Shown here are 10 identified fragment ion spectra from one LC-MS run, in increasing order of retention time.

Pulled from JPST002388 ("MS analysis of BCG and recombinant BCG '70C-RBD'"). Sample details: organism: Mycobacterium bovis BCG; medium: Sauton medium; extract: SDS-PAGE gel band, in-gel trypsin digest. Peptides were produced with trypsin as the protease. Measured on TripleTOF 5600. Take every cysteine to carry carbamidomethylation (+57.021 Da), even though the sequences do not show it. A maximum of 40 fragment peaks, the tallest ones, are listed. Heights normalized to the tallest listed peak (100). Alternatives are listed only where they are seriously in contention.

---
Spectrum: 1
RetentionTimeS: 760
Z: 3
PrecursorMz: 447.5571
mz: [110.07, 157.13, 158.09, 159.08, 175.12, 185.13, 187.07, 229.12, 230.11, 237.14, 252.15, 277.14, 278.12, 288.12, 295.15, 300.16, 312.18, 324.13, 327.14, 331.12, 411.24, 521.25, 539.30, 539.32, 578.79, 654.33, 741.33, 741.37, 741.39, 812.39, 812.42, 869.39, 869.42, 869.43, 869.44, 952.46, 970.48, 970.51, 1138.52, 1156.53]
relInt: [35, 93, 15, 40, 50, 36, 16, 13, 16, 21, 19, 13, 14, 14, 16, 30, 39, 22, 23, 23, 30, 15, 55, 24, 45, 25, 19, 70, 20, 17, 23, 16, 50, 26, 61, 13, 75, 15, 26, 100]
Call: ALDATGASDQVHR
Reliability: 0.99
Other contenders: none close
Monoisotopic mass: 1339.6480 Da
Residues the ladder does not order: A1-L2
Peak assignments: 110.07 [immonium H], 157.13 [a(2)], 158.09 [y(1)-NH3], 159.08 [TG internal], 175.12 [y(1)], 185.13 [b(2)], 187.07 [DA internal], 230.11 [ATG internal], 237.14 [VH internal], 288.12 [DAT internal], 295.15 [y(2)-NH3], 300.16 [b(3)], 312.18 [y(2)], 331.12 [SDQ internal], 411.24 [y(3)], 521.25 [y(10) 2+], 539.30 [y(4)], 654.33 [y(5)], 741.37 [y(6)], 812.39 [y(7)], 869.42 [y(8)], 952.46 [y(9)-H2O], 970.48 [y(9)], 1138.52 [y(11)-H2O], 1156.53 [y(11)]

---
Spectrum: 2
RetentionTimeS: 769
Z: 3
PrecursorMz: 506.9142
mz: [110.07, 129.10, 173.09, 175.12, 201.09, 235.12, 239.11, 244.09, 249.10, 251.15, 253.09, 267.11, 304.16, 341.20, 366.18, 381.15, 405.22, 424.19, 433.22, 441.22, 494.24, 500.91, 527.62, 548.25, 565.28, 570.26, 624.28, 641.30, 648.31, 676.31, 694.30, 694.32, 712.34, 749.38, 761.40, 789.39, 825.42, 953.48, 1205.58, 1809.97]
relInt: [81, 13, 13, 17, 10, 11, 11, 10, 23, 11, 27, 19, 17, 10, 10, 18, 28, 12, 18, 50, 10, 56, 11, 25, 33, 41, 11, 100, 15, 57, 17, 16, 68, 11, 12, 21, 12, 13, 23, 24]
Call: EALHDQLAAEHER
Reliability: 0.99
Other contenders: none close
Monoisotopic mass: 1517.7223 Da
Residues the ladder does not order: E1-A2, L3-D5
Peak assignments: 110.07 [immonium H], 173.09 [a(2)], 175.12 [y(1)], 201.09 [b(2)], 239.11 [EH-CO internal], 244.09 [DQ internal], 249.10 [EH-H2O internal], 253.09 [HD internal], 267.11 [EH internal], 304.16 [y(2)], 366.18 [LHD internal], 381.15 [HDQ internal], 424.19 [y(3)-NH3], 433.22 [b(4)-H2O], 441.22 [y(3)], 494.24 [LHDQ internal], 500.91 [parent-H2O 3+], 548.25 [b(5)-H2O], 570.26 [y(4)], 624.28 [y(5)-NH3], 641.30 [y(5)], 676.31 [b(6)-H2O], 694.32 [b(6)], 712.34 [y(6)], 789.39 [b(7)-H2O], 825.42 [y(7)], 953.48 [y(8)]

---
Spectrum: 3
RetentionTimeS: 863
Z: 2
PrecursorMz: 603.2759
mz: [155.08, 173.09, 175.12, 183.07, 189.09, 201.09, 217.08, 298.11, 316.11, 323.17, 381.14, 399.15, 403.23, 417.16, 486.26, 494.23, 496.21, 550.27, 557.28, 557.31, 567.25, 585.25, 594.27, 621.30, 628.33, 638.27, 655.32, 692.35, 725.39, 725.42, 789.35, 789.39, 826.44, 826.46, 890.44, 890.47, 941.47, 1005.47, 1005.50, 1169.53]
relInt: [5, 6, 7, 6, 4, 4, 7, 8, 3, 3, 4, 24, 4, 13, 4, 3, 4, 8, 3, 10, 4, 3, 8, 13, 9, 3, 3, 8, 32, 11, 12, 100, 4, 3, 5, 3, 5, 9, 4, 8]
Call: EADTPAAM[+15.9949]LDR
Reliability: 0.99
Other contenders: none close
Monoisotopic mass: 1204.5394 Da
Residues the ladder does not order: E1-A2, L9-D10
Peak assignments: 173.09 [a(2)], 175.12 [y(1)], 183.07 [b(2)-H2O], 189.09 [DT-CO internal], 201.09 [b(2)], 217.08 [DT internal], 298.11 [b(3)-H2O], 316.11 [b(3)], 399.15 [b(4)-H2O], 403.23 [y(3)], 417.16 [b(4)], 486.26 [y(4)-CH4SO], 494.23 [y(9)-H2O 2+], 496.21 [b(5)-H2O], 550.27 [y(4)], 567.25 [b(6)-H2O], 585.25 [b(6)], 594.27 [parent-H2O 2+], 621.30 [y(5)], 638.27 [b(7)-H2O], 692.35 [y(6)], 725.39 [y(7)-CH4SO], 789.39 [y(7)], 826.44 [y(8)-CH4SO], 890.44 [y(8)], 1005.47 [y(9)]

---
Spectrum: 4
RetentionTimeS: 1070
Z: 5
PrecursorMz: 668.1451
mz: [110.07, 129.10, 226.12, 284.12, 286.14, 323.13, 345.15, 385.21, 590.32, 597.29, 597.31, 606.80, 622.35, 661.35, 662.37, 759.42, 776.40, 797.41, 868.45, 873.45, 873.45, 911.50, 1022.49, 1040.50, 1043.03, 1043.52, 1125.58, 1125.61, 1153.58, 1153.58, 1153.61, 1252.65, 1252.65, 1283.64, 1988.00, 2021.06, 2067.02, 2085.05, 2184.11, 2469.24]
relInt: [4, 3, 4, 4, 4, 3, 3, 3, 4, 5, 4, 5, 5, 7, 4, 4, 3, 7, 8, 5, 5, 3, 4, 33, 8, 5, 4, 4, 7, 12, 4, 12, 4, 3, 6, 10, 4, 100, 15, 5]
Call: KQGPGEVTAGDIVPPAGVTVHNPGM[+15.9949]HIATLNDK
Reliability: 0.90
Other contenders: none close
Monoisotopic mass: 3335.6932 Da
Residues the ladder does not order: K1-E6, V7-T8, G10-D11, P15-N22, P23-M25, H26-I27, T29-K33
Peak assignments: 110.07 [immonium H], 129.10 [y(1)-H2O], 226.12 [b(5)-NH3 2+], 284.12 [PGE internal], 286.14 [GEV internal], 385.21 [GDIV internal], 590.32 [y(5)], 597.29 [b(6)], 606.80 [y(11) 2+], 661.35 [y(6)], 797.41 [b(8)], 868.45 [b(9)], 873.45 [y(16)-NH3 2+], 911.50 [y(8)], 1022.49 [b(11)-H2O], 1040.50 [b(11)], 1043.03 [y(20) 2+], 1153.58 [b(12)], 1252.65 [b(13)], 1988.00 [y(19)], 2021.06 [y(20)-CH4SO], 2067.02 [y(20)-H2O], 2085.05 [y(20)], 2184.11 [y(21)], 2469.24 [y(24)]

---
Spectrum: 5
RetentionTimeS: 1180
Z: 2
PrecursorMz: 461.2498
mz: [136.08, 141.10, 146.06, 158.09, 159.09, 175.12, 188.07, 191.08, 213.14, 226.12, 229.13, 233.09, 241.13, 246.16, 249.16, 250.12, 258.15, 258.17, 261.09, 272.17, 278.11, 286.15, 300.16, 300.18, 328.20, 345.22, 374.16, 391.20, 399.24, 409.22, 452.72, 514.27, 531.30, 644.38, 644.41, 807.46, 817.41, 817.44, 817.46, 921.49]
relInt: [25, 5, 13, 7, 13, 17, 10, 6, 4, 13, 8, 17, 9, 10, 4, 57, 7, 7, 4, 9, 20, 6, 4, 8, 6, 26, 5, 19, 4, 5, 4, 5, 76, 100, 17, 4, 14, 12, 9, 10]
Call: NYLWVAR
Reliability: 0.99
Other contenders: none close
Monoisotopic mass: 920.4868 Da
Residues the ladder does not order: none
Peak assignments: 136.08 [immonium Y], 158.09 [y(1)-NH3], 159.09 [immonium W], 175.12 [y(1)], 229.13 [y(2)-NH3], 246.16 [y(2)], 250.12 [a(2)], 261.09 [b(2)-NH3], 278.11 [b(2)], 286.15 [WV internal], 328.20 [y(3)-NH3], 345.22 [y(3)], 374.16 [b(3)-NH3], 391.20 [b(3)], 514.27 [y(4)-NH3], 531.30 [y(4)], 644.38 [y(5)], 807.46 [y(6)], 921.49 [parent]

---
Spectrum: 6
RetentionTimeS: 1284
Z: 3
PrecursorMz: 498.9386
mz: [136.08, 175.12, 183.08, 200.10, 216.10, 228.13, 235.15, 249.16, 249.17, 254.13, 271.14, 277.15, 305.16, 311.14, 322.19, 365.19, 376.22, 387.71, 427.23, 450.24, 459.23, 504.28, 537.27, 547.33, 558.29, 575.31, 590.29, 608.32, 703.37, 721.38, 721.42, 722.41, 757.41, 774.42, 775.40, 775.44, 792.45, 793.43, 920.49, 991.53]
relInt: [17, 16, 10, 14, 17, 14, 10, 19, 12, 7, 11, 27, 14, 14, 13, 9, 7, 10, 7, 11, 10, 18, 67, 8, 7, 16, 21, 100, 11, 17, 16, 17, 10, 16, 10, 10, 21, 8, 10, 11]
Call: LYVQAQALASQFR
Reliability: 0.99
Other contenders: none close
Monoisotopic mass: 1493.7991 Da
Residues the ladder does not order: L1-Y2
Peak assignments: 136.08 [immonium Y], 175.12 [y(1)], 200.10 [QA internal], 216.10 [SQ internal], 228.13 [VQ internal], 249.16 [a(2)], 271.14 [AQA internal], 277.15 [b(2)], 305.16 [y(2)-NH3], 322.19 [y(2)], 376.22 [b(3)], 387.71 [y(7)-H2O 2+], 427.23 [VQAQ internal], 450.24 [y(3)], 504.28 [b(4)], 537.27 [y(4)], 558.29 [b(5)-NH3], 575.31 [b(5)], 608.32 [y(5)], 703.37 [b(6)], 774.42 [b(7)], 775.40 [y(7)-NH3], 792.45 [y(7)], 920.49 [y(8)], 991.53 [y(9)]

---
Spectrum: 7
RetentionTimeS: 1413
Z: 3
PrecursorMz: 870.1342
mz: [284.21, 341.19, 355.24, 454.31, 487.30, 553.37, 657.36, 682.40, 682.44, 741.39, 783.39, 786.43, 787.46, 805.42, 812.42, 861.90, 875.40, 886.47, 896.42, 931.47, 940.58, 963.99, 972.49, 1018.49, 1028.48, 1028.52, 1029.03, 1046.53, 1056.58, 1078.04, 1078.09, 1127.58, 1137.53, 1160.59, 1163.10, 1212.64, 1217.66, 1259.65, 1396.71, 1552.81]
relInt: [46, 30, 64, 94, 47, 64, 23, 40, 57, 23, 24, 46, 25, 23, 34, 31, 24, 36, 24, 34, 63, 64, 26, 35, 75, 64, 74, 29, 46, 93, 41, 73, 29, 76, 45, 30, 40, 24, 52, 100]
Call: ALVAVVEGM[+15.9949]VAGVHVTSADIADQLAR
Reliability: 0.90
Other contenders: none close
Monoisotopic mass: 2607.3690 Da
Residues the ladder does not order: A1-L2, G8-M9, G12-V13, T16-S17, A18-D19, I20-D22, Q23-A25
Peak assignments: 355.24 [b(4)], 454.31 [b(5)], 487.30 [y(4)], 553.37 [b(6)], 786.43 [y(7)], 812.42 [y(16) 2+], 886.47 [b(9)], 963.99 [y(19) 2+], 972.49 [y(9)], 1028.52 [y(20) 2+], 1056.58 [b(11)], 1078.04 [y(21) 2+], 1127.58 [y(22) 2+], 1160.59 [y(11)], 1163.10 [y(23) 2+], 1212.64 [y(24) 2+], 1217.66 [b(25) 2+], 1259.65 [y(12)], 1396.71 [y(13)], 1552.81 [y(15)]

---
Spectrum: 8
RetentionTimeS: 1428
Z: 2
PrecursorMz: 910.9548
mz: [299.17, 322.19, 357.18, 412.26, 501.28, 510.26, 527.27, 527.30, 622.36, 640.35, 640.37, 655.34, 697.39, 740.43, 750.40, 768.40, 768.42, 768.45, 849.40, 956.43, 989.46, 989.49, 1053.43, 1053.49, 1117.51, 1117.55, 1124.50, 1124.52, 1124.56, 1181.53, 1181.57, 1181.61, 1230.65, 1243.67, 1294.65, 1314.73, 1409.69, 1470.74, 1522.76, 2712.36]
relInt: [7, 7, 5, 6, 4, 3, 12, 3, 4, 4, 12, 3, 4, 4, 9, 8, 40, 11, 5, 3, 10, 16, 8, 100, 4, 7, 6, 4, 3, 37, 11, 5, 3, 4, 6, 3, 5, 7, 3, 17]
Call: GLQLDIGAPPQFM[+15.9949]DFR
Reliability: 0.99
Other contenders: none close
Monoisotopic mass: 1819.8927 Da
Residues the ladder does not order: G1-Q3, P10-D14, F15-R16
Peak assignments: 299.17 [b(3)], 322.19 [y(2)], 412.26 [b(4)], 510.26 [b(5)-NH3], 527.27 [b(5)], 622.36 [b(6)-H2O], 640.37 [b(6)], 697.39 [b(7)], 740.43 [a(8)], 750.40 [b(8)-H2O], 768.42 [b(8)], 956.43 [y(7)], 989.49 [y(8)-CH4SO], 1053.49 [y(8)], 1117.55 [y(10)-CH4SO], 1124.52 [y(9)], 1181.53 [y(10)], 1294.65 [y(11)], 1522.76 [y(13)]

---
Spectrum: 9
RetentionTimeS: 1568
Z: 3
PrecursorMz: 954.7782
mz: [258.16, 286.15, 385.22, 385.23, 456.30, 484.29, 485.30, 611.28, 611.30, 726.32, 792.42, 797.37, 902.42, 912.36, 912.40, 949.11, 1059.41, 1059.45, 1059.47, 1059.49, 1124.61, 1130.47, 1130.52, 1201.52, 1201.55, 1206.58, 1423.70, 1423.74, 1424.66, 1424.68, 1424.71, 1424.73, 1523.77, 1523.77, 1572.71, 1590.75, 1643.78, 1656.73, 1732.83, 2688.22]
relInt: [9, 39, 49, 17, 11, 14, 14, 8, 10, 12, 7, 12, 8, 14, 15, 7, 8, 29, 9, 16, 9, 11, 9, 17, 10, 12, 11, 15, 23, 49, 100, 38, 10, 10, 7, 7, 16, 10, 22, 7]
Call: GPTLFDGYLNQPDATAAAFDADSWYR
Reliability: 0.90
Other contenders: none close
Monoisotopic mass: 2861.2933 Da
Residues the ladder does not order: G1-Q11, P12-T15, S23-Y25
Peak assignments: 611.30 [y(4)], 726.32 [y(5)], 797.37 [y(6)], 912.40 [y(7)], 949.11 [parent-NH3 3+], 1059.45 [y(8)], 1130.47 [y(9)], 1201.52 [y(10)], 1206.58 [b(11)], 1572.71 [b(15)-H2O], 1590.75 [b(15)], 1643.78 [b(16)-H2O], 1656.73 [y(15)], 1732.83 [b(17)], 2688.22 [b(25)]

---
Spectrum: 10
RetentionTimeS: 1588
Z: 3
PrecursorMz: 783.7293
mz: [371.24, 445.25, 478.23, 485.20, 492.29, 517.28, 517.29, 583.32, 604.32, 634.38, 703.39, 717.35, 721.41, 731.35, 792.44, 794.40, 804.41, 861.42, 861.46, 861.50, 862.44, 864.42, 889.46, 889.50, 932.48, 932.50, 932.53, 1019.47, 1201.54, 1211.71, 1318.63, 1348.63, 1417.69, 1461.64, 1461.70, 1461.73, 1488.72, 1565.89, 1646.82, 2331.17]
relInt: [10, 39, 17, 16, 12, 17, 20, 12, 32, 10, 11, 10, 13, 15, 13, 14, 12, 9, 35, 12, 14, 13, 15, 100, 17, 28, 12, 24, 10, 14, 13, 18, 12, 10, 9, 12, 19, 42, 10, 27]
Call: KYDAPLESDIDAVAGTVSGWVR
Reliability: 0.90
Other contenders: none close
Monoisotopic mass: 2348.1648 Da
Residues the ladder does not order: K1-A4, P5-D9, I10-A12, G15-T16, G19-R22
Peak assignments: 478.23 [b(4)], 517.29 [y(4)], 604.32 [y(5)], 703.39 [y(6)], 861.46 [y(8)], 864.42 [b(17)-H2O 2+], 932.50 [y(9)], 1019.47 [b(9)], 1318.63 [b(12)], 1417.69 [b(13)], 1488.72 [b(14)], 1646.82 [b(16)]